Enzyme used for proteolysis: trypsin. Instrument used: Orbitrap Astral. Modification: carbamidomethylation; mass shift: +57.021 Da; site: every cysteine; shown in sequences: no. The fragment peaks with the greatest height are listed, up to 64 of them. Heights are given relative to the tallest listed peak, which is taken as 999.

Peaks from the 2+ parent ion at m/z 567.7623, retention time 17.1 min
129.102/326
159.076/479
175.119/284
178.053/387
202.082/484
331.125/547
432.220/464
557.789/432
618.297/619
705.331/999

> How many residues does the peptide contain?
Residue count: 11.

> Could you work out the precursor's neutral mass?
1133.510 Da, obtained as 2 × (m/z − 1.00728).

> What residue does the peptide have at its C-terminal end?
It is arginine (R).

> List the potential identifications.
TGGDVSWAEGR
Confidence in the match: 0.98

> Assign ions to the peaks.
b2 = 159.076; y1 = 175.119; b4 = 331.125; y4 = 432.220; y5 = 618.297; y6 = 705.331

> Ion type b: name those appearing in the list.
b2 and b4.

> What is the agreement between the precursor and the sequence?
The theoretical value, m/z 567.7624, yields a relative error of -0.1 ppm.

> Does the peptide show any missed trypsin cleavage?
There are none.

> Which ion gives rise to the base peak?
Ion: y6. m/z: 705.331. Corresponds to the last 6 residues (SWAEGR), charge 1+.